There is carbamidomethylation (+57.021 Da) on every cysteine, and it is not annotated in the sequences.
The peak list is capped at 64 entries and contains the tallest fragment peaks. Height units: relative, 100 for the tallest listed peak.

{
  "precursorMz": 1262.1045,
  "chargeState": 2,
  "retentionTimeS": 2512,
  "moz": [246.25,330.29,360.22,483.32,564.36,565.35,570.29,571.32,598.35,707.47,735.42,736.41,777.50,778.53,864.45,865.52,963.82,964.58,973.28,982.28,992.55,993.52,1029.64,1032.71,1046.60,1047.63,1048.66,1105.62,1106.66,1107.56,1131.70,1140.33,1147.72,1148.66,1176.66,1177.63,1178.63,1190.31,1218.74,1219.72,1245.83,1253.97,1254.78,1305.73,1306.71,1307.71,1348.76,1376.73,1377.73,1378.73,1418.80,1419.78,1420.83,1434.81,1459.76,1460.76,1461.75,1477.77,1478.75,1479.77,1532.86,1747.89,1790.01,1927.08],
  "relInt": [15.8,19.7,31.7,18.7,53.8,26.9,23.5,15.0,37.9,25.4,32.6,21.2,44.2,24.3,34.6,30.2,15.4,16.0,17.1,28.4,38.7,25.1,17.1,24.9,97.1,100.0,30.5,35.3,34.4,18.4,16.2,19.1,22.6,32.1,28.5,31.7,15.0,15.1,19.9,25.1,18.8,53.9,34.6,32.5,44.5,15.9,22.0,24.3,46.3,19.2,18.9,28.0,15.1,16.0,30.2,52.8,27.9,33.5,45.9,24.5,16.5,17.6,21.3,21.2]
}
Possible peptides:
1. SIEMHHEQLAEATPGDNVGFNVK 0.99
PTMs: none
Formula: C108H167N31O37S
Calculated mass: 2522.1860 Da
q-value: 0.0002
Peak labels: y10 (1046.60) | y5 (564.36) | b13-NH3 (1460.76) | y7 (777.50) | b8 (992.55) | b5 (598.35) | b9 (1105.62) | b7 (864.45) | b13 (1477.77) | b6 (735.42) | b11 (1305.73) | a10 (1148.66) | y3 (360.22) | b13-H2O (1459.76) | b10 (1176.66) | b13-NH3 iso1 (1461.75) | y5 iso1 (565.35) | a6 (707.47) | b8 iso1 (993.52) | b12 (1376.73) | y7 iso1 (778.53) | a5 (570.29) | y11 (1147.72) | a12 (1348.76) | y12 (1218.74) | b3 (330.29) | y14 (1418.80) | y10-NH3 (1029.64) | a8 (964.58) | y2 (246.25) | y18^2 (963.82)

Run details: Organism of origin: Trypanosoma brucei. Sample details: strain: procyclic form 29-13; material: mitochondrial extract; extract: streptavidin pulldown of biotinylated proteins; genotype: RESC8-TurboID, RESC14 RNAi. Digestion: trypsin. MS2 spectra: HCD, acquired on Orbitrap Fusion Lumos. The fragment scans are low resolution (about ±0.5 m/z).